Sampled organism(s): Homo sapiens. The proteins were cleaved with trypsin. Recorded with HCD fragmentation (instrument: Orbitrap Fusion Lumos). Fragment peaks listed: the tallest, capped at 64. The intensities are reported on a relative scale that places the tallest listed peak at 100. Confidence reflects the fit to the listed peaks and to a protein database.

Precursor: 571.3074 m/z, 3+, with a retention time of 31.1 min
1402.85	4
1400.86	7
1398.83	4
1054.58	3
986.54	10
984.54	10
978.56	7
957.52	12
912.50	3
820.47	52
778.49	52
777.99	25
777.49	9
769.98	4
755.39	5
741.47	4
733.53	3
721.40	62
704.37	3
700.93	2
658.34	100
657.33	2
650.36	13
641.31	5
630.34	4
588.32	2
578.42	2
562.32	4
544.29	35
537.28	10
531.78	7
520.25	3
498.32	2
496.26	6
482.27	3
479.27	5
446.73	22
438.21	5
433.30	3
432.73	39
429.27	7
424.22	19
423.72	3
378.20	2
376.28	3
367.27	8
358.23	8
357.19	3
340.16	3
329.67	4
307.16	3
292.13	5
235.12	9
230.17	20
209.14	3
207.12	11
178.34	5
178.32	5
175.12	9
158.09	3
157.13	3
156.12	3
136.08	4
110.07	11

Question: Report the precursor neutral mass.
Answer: That works out to 1710.900 Da: (m/z − 1.00728) × 3.

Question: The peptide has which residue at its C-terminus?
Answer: Residue: arginine (R).

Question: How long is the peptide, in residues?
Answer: It contains 13 residues.

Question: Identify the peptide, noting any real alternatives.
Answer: [+229.1629]-QADNPHVALYQAR
Estimated probability: 0.99
Also possible: n/a

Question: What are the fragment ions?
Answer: 110.07 -> imm H | 136.08 -> imm Y | 158.09 -> y_1-NH3 | 175.12 -> y_1 | 207.12 -> int PH-CO | 230.17 -> tag ion | 235.12 -> int PH | 292.13 -> int YQ | 357.19 -> y_3-NH3 | 358.23 -> b_1 | 429.27 -> b_2 | 438.21 -> b_6-NH3++ | 446.73 -> b_6++ | 479.27 -> y_8++ | 496.26 -> b_7++ | 520.25 -> y_4-NH3 | 531.78 -> b_8++ | 537.28 -> y_4 | 544.29 -> b_3 | 588.32 -> b_9++ | 630.34 -> a_4 | 641.31 -> b_4-NH3 | 650.36 -> y_5 | 658.34 -> b_4 | 704.37 -> y_6-NH3 | 721.40 -> y_6 | 755.39 -> b_5 | 820.47 -> y_7 | 957.52 -> y_8 | 1054.58 -> y_9

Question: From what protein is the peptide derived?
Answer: Hypoxia up-regulated protein 1 (HYOU1, Q9Y4L1), residues 107 to 119.

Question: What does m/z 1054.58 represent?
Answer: What appears at m/z 1054.58 is y_9, namely the last 9 residues (PHVALYQAR), charge 1+.